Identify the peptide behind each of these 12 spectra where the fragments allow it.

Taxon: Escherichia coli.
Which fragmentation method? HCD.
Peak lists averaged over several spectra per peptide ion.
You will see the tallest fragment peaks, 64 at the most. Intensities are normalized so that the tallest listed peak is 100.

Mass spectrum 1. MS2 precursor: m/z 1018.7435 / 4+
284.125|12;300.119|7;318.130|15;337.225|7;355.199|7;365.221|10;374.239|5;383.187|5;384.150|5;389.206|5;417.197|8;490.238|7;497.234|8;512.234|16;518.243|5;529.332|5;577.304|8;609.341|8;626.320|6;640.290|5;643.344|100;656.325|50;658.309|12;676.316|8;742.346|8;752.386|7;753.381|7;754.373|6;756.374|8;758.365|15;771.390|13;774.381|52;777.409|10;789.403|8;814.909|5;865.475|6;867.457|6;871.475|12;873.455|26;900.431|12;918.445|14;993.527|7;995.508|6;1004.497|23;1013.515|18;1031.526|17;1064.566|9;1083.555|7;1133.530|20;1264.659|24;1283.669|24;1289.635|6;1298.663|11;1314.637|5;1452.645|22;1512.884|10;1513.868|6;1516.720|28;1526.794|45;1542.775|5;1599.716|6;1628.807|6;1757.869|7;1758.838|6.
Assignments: 756.37 is y14²⁺, 318.13 is b3 +TTD, 417.20 is b4 +V, 518.24 is b5 +T, 676.32 is b7 +GT, 789.40 is b8 +I, 918.45 is b9 +E, 1031.53 is b10 +L, 1314.64 is b13 +PEG, 1542.78 is b15 +VE, 1133.53 is y21-H2O²⁺, 300.12 is b3-H2O, 658.31 is b7-H2O, 771.39 is b8-H2O, 900.43 is b9-H2O, 1013.52 is b10-H2O, 389.21 is a4, 284.13 is int. PEG, 383.19 is int. PEGV, 512.23 is int. PEGVE, 626.32 is int. PGDN(deam)IK
Ranking:
#1 TTDVTGTIELPEGVEM(ox)VM(ox)PGDN(deam)IKMVVTLIHPIAMDDG (0.20)
#2 TTDVTGTIELPEGVEMVM(ox)PGDN(deam)IKM(ox)VVTLIHPIAMDDG (0.15)
#3 TTDVTGTIELPEGVEM(ox)VMPGDN(deam)IKM(ox)VVTLIHPIAMDDG (0.15)
#4 TTDVTGTIELPEGVEMVM(ox)PGDN(deam)IKMVVTLIHPIAM(ox)DDG (0.10)
#5 something unlisted (0.40)
The peaks do not settle the modification site.

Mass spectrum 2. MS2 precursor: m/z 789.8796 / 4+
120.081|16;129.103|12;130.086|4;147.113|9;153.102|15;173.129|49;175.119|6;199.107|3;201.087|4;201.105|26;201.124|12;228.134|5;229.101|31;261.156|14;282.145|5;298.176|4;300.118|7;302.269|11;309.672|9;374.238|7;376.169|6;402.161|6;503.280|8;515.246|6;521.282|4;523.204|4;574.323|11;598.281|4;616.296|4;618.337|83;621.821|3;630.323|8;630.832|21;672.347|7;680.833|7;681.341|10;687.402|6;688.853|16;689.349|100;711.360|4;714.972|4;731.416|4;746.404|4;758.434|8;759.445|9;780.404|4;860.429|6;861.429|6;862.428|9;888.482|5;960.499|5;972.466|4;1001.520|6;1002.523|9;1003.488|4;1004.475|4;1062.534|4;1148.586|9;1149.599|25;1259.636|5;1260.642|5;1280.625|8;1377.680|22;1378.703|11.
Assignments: 175.12 is y1 +R, 521.28 is y4 +FQA, 618.34 is y5 +P, 309.67 is y5²⁺, 731.42 is y6 +I, 402.16 is b4, 515.25 is b5 +L, 616.30 is b6 +T, 972.47 is b10, 503.28 is y4-H2O, 598.28 is b6-H2O, 711.36 is b7-H2O, 120.08 is F immonium
Ranking:
#1 TGNELTLDGATFSAETTLN(deam)N(deam)GTNTIPFQAR (0.50)
#2 TGNELTLDGATFSAETTLNN(deam)GTN(deam)TIPFQAR (0.30)
#3 TGNELTLDGATFSAETTLN(deam)NGTN(deam)TIPFQAR (0.05)
The peaks do not settle the modification site.

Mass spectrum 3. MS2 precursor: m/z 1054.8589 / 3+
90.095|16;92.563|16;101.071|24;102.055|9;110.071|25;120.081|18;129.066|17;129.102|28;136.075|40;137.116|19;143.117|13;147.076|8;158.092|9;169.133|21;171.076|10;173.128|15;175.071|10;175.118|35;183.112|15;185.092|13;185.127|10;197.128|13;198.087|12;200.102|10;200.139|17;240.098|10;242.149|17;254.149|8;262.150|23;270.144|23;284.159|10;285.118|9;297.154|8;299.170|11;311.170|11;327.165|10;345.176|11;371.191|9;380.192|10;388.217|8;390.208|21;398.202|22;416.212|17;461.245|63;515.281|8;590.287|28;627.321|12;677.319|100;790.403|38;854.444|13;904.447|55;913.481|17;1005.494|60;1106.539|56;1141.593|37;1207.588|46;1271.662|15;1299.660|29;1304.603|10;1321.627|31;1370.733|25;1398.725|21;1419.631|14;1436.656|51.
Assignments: 175.12 is y1 +R, 262.15 is y2 +S, 390.21 is y3 +Q, 461.25 is y4 +A, 590.29 is y5 +E, 677.32 is y6 +S, 790.40 is y7 +L, 904.45 is y8 +N, 1005.49 is y9 +T, 1106.54 is y10 +T, 1207.59 is y11 +T, 1321.63 is y12 +N, 1436.66 is y13 +N(deam), 175.07 is b2 +SS, 345.18 is b4 +LG, 416.21 is b5 +A, 515.28 is b6 +V, 913.48 is b9 +QNR, 1141.59 is b11 +LD, 1299.66 is b13 +SA, 1398.73 is b14 +V, 158.09 is y1-NH3, 1304.60 is y12-NH3, 1419.63 is y13-NH3, 270.14 is b3-H2O, 327.17 is b4-H2O, 398.20 is b5-H2O, 147.08 is a2, 388.22 is a5, 1271.66 is a13, 1370.73 is a14, 129.07 is int. GA, 200.10 is int. AQ, 242.15 is int. LGA, 299.17 is int. AVQ, 101.07 is Q immonium, 102.06 is E immonium
Ranking:
#1 SSLGAVQNRLDSAVTNLN(deam)NTTTNLSEAQSR (0.85)
#2 SSLGAVQNRLDSAVTNLNN(deam)TTTNLSEAQSR (0.10)
The peaks do not settle the modification site.
PTMs: deamidation on N18
Backbone bonds with an ion: 21 of 29
Protein: Flagellin (fliC, P04949)
Residues whose order the peaks leave open: L3-G4, Q7-R9, L10-D11, S12-A13, T15-L17

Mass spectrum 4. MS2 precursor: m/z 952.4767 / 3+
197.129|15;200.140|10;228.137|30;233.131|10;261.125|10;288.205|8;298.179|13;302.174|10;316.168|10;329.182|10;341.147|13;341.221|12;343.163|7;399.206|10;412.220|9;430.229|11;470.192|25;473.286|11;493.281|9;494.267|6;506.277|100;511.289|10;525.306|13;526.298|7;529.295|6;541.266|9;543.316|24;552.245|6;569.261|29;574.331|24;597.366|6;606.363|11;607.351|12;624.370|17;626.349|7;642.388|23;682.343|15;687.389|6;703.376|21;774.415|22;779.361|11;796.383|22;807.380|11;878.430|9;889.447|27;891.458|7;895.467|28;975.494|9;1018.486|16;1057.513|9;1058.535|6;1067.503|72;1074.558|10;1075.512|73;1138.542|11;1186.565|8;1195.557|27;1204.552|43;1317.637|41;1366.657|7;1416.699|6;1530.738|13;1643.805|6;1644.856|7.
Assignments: 288.21 is y2 +LR, 473.29 is y4 +NA, 574.33 is y5 +T, 703.38 is y6 +E, 774.42 is y7 +A, 889.45 is y8 +D, 1018.49 is y9 +E, 1075.51 is y10 +G, 1204.55 is y11 +E, 1317.64 is y12 +L, 1416.70 is y13 +V, 430.23 is b4, 543.32 is b5 +L, 642.39 is b6 +V, 1057.51 is y10-H2O, 298.18 is b3-H2O, 412.22 is b4-H2O, 525.31 is b5-H2O, 526.30 is b5-NH3, 624.37 is b6-H2O, 329.18 is int. TIN, 341.22 is int. INL, 1058.54 is y10-H2O iso1
Ranking:
#1 TTINLVPEN(deam)EVLN(deam)VLEGEDAETNALR (0.99)
PTMs: deamidation on N9 and deamidation on N13
Backbone bonds with an ion: 14 of 25
Protein: DNA topoisomerase 1 (topA, P06612)
Residues whose order the peaks leave open: T1-N4, P7-N13, N23-A24, L25-R26

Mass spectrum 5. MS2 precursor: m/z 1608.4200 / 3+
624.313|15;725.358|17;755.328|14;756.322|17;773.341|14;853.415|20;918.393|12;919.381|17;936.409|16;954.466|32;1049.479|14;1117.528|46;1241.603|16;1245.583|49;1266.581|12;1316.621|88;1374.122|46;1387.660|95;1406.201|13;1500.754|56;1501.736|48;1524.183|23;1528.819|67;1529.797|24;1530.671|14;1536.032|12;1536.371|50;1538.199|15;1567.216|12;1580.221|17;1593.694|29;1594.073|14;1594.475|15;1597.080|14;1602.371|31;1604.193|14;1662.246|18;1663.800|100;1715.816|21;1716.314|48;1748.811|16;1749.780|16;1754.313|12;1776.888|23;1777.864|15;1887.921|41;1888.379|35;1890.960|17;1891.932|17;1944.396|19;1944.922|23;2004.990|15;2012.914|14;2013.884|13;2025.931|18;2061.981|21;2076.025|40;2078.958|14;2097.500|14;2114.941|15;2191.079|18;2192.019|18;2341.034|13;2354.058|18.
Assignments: 624.31 is y5, 725.36 is y6 +T, 853.42 is y7 +Q, 954.47 is y8 +T, 1117.53 is y9 +Y, 1245.58 is y10 +Q, 1316.62 is y11 +A, 1387.66 is y12 +A, 1500.75 is y13 +L, 1663.80 is y14 +Y, 1776.89 is y15 +I, 1890.96 is y16 +N, 2004.99 is y17 +N, 2076.03 is y18 +A, 2191.08 is y19 +D, 2354.06 is y20 +Y, 1241.60 is y21²⁺ +K, 1715.82 is y30²⁺, 1887.92 is y34²⁺, 1944.40 is y35²⁺ +I, 2025.93 is y36²⁺ +Y, 773.34 is b8, 936.41 is b9 +Y, 1049.48 is b10 +I, 1749.78 is b17, 2013.88 is b19 +TY, 2114.94 is b20 +T, 1524.18 is b29²⁺, 1662.25 is b31²⁺ +IY, 1754.31 is b33²⁺ +LA, 755.33 is b8-H2O, 756.32 is b8-NH3, 918.39 is b9-H2O, 919.38 is b9-NH3, 1602.37 is parent-H2O³⁺, 1501.74 is y13 iso1, 1716.31 is y30²⁺ iso1, 1777.86 is y15 iso1, 1944.92 is y35²⁺ iso1
Ranking:
#1 TDAQNTAAYIGN(deam)GDRAETYTGGLKYDANNIYLAAQYTQTYNATR (0.55)
#2 TDAQNTAAYIGNGDRAETYTGGLKYDANN(deam)IYLAAQYTQTYNATR (0.30)
#3 TDAQNTAAYIGNGDRAETYTGGLKYDAN(deam)NIYLAAQYTQTYNATR (0.15)
The peaks do not settle the modification site.
Protein: Outer membrane porin C (ompC, P06996)

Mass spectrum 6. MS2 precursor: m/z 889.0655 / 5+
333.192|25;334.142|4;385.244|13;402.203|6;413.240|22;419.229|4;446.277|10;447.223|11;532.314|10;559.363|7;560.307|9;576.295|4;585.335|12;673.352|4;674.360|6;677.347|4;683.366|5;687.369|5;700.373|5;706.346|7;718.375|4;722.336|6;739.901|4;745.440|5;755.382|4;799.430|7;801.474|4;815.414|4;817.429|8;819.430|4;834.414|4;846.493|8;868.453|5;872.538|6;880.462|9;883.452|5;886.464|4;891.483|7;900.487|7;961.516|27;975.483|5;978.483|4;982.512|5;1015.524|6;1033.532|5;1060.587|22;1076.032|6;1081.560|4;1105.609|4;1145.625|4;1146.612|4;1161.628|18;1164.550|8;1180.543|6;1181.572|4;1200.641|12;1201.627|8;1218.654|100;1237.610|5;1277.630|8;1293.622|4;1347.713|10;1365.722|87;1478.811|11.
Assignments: 576.30 is y5, 677.35 is y6 +T, 891.48 is y8 +TL, 1105.61 is y10 +TL, 1218.65 is y11 +L, 1347.71 is y12 +E, 674.36 is y12²⁺, 1146.61 is y22²⁺, 673.35 is b6, 1200.64 is y11-H2O, 1201.63 is y11-NH3, 413.24 is int. IGEL, 447.22 is int. YSVP
Ranking:
#1 TQTTQLATGGQQLN(deam)VPGISGPVAAYSVPAN(deam)IGELTLTLTSEVNK (0.55)
#2 something unlisted (0.45)

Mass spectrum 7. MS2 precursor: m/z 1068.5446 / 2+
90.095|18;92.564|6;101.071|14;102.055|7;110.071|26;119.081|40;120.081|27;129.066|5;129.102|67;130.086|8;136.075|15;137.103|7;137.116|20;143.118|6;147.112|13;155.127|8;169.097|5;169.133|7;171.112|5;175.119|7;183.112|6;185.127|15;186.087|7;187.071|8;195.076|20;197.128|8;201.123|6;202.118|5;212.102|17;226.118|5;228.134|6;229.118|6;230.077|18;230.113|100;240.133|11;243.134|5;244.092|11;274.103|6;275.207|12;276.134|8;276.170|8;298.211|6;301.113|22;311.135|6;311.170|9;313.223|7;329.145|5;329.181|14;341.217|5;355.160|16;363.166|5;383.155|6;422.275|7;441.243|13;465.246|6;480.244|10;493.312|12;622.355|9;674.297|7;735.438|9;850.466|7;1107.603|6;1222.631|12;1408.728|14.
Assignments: 147.11 is y1 +K, 275.21 is y2 +K, 422.28 is y3 +F, 493.31 is y4 +A, 622.36 is y5 +E, 735.44 is y6 +I, 850.47 is y7 +D, 1107.60 is y9 +EK, 1222.63 is y10 +D, 1408.73 is y12 +SV, 230.11 is b2 +TQ, 329.18 is b3 +V, 129.10 is y1-H2O, 130.09 is y1-NH3, 212.10 is b2-H2O, 311.17 is b3-H2O, 202.12 is a2, 301.11 is int. NN(deam)A, 329.15 is int. VNN(deam), 101.07 is Q immonium, 102.06 is E immonium, 120.08 is F immonium
Ranking:
#1 TQVNN(deam)AVSVDEKDIEAFKK (0.55)
#2 TQVN(deam)NAVSVDEKDIEAFKK (0.45)
The peaks do not settle the modification site.
Protein: PTS system mannose-specific EIIAB component (manX, P69797)

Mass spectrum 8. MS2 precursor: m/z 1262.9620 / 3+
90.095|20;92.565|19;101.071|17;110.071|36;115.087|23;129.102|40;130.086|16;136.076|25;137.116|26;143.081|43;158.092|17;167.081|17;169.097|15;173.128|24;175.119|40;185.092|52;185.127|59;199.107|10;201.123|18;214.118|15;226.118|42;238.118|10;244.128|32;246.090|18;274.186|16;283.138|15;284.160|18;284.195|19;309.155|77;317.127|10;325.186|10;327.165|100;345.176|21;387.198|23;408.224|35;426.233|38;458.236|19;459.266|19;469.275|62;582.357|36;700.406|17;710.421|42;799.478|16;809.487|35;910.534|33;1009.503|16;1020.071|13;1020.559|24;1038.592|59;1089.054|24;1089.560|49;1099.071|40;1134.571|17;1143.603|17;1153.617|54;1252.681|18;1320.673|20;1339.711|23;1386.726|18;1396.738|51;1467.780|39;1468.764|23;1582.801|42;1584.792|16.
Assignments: 175.12 is y1 +R, 274.19 is y2 +V, 459.27 is y4 +GQ, 700.41 is y6 +QL, 799.48 is y7 +V, 1143.60 is y10 +DQT, 1386.73 is y13 +GSV, 158.09 is y1-NH3, 185.09 is b2-H2O, 101.07 is Q immonium, 110.07 is H immonium
Ranking:
#1 TTTVN(deam)GGTVHFKGEVVNAAC(cam)AVDAGSVDQTVQLGQVR (0.45)
#2 TTTVNGGTVHFKGEVVN(deam)AAC(cam)AVDAGSVDQTVQLGQVR (0.10)
#3 something unlisted (0.45)
The peaks do not settle the modification site.

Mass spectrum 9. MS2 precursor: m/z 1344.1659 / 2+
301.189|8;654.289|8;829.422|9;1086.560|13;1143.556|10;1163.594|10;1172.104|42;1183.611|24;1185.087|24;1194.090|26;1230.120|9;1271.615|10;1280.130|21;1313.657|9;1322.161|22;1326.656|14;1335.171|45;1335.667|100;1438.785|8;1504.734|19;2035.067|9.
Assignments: 301.19 is y3 +PGK, 829.42 is y8, 1086.56 is y11 +GSI, 1183.61 is y12 +P, 1438.79 is y14 +RV, 1172.10 is y23²⁺, 654.29 is b6, 1504.73 is b14, 1143.56 is b22²⁺, 1194.09 is b23²⁺ +T, 1163.59 is y23-NH3²⁺, 1185.09 is b23-H2O²⁺, 1335.17 is parent-H2O²⁺, 1335.67 is parent-NH3²⁺
Ranking:
#1 TQDATHGNSLSHRVPGSIGQNQTPGK (0.90)
PTMs: none
Backbone bonds with an ion: 8 of 25
Protein: Large ribosomal subunit protein uL3 (rplC, P60438)
Residues whose order the peaks leave open: T1-D3, A4-H6, G7-H12, R13-V14, G16-I18, G19-Q22, P24-K26

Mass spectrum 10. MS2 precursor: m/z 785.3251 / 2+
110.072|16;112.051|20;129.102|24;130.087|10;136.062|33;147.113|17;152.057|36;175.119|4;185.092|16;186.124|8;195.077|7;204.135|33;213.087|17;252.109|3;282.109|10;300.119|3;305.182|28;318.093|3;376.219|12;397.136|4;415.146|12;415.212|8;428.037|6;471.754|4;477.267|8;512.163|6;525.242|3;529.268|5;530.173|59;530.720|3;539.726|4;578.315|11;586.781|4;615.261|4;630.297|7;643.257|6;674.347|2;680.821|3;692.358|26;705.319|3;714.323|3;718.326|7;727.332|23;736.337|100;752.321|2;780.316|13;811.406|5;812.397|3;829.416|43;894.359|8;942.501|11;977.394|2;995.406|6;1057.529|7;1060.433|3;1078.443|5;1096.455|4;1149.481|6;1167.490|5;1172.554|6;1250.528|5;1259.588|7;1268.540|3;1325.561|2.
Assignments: 147.11 is y1 +K, 204.14 is y2 +G, 305.18 is y3 +T, 376.22 is y4 +A, 477.27 is y5 +T, 578.32 is y6 +T, 692.36 is y7 +N, 829.42 is y8 +H, 415.21 is y8²⁺, 942.50 is y9 +I, 471.75 is y9²⁺, 1057.53 is y10 +D, 529.27 is y10²⁺, 1172.55 is y11 +D, 586.78 is y11²⁺, 1259.59 is y12 +S, 630.30 is y12²⁺, 680.82 is y13²⁺ +T, 129.10 is y1-H2O, 130.09 is y1-NH3, 186.12 is y2-H2O, 674.35 is y7-H2O, 811.41 is y8-H2O, 812.40 is y8-NH3, 213.09 is b2-H3PO4, 300.12 is b3-H3PO4, 415.15 is b4-H3PO4, 530.17 is b5-H3PO4, 643.26 is b6-H3PO4, 780.32 is b7-H3PO4, 894.36 is b8-H3PO4, 995.41 is b9-H3PO4, 1096.46 is b10-H3PO4, 1167.49 is b11-H3PO4, 1268.54 is b12-H3PO4, 1325.56 is b13-H3PO4, 736.34 is parent-H3PO4²⁺, 252.11 is int. HN, 318.09 is int. SDD, 110.07 is H immonium
Ranking:
#1 (ac)-S(ph)TSDDIHNTTATGK (0.75)
#2 (ac)-ST(ph)SDDIHNTTATGK (0.25)
The peaks do not settle the modification site.
Protein: Catalase-peroxidase (katG, P13029)

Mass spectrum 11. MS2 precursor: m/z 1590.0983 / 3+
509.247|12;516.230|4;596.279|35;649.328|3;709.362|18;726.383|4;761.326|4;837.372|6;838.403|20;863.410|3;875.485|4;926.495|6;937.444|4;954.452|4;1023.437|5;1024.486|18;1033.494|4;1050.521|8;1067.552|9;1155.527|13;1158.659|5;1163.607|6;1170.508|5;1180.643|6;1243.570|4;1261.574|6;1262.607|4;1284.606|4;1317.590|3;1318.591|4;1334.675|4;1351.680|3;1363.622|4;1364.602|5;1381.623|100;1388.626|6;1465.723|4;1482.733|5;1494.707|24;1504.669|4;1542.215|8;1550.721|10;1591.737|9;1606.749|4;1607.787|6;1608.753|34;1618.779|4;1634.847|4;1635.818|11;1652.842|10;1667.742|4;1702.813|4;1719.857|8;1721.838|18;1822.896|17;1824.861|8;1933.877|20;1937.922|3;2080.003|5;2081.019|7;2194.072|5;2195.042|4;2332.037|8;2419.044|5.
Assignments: 509.25 is y4, 596.28 is y5 +S, 709.36 is y6 +I, 838.40 is y7 +E, 1024.49 is y8 +W, 1155.53 is y9 +M, 1381.62 is y11 +PE, 1494.71 is y12 +L, 1608.75 is y13 +N, 1721.84 is y14 +L, 1822.90 is y15 +T, 2080.00 is y18 +GSL, 2194.07 is y19 +N, 726.38 is b7, 954.45 is b9 +NN, 1067.55 is b10 +I, 1180.64 is b11 +L, 1351.68 is b13 +GN, 1482.73 is b14 +M, 1652.84 is b16 +GL, 1363.62 is y11-H2O, 1364.60 is y11-NH3, 1591.74 is y13-NH3, 1606.75 is y29-NH3²⁺, 937.44 is b9-NH3, 1050.52 is b10-NH3, 1163.61 is b11-NH3, 1334.68 is b13-NH3, 1465.72 is b14-NH3, 1634.85 is b16-H2O, 1635.82 is b16-NH3, 2081.02 is y18 iso1, 2195.04 is y19 iso1
Ranking:
#1 SSINPNLNNILGNMGLPYGTM(ox)GATQNGSLTLNLPEMWEISGYNR (0.90)
PTMs: oxidation on M21
Backbone bonds with an ion: 20 of 43
Residues whose order the peaks leave open: S1-L7, G12-N13, G15-L16, P17-Q25, G27-L29, P34-E35, G41-R44

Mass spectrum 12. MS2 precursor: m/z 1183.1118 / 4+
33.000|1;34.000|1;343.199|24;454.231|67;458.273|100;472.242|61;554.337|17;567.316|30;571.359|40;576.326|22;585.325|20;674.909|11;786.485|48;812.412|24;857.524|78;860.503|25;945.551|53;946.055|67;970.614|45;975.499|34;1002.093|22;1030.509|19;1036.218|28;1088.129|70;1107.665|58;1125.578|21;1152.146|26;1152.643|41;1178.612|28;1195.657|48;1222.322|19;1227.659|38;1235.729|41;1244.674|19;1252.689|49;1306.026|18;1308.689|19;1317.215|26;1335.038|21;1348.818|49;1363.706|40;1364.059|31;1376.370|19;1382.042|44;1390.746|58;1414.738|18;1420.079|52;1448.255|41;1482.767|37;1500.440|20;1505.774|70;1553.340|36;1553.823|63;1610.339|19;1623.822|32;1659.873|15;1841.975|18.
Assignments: 458.27 is y4, 571.36 is y5 +L, 786.49 is y7 +SK, 857.52 is y8 +A, 970.61 is y9 +L, 1107.67 is y10 +H, 554.34 is y10²⁺, 1235.73 is y11 +Q, 1348.82 is y12 +L, 674.91 is y12²⁺, 860.50 is y16²⁺, 945.55 is y18²⁺ +GL, 1002.09 is y19²⁺ +L, 1088.13 is y21²⁺ +GN(deam), 1152.64 is y22²⁺ +E, 1553.82 is y29²⁺, 1036.22 is y29³⁺, 1420.08 is y40³⁺, 343.20 is b4, 472.24 is b5 +E, 585.33 is b6 +I, 1623.82 is b16, 812.41 is b16²⁺, 1244.67 is y24-NH3²⁺, 1308.69 is y25-H2O²⁺, 454.23 is b5-H2O, 567.32 is b6-H2O, 1178.61 is parent-H2O⁴⁺, 576.33 is int. PHKVN, 946.06 is y18²⁺ iso1
Ranking:
#1 TIAGEIGSSTMPHKVNPIDFENSEGN(deam)LGLSNAVLQHLASKLPVSR (0.55)
#2 TIAGEIGSSTMPHKVNPIDFEN(deam)SEGNLGLSNAVLQHLASKLPVSR (0.20)
#3 TIAGEIGSSTMPHKVN(deam)PIDFENSEGNLGLSNAVLQHLASKLPVSR (0.10)
The peaks do not settle the modification site.
Protein: Adenylosuccinate lyase (purB, P0AB89)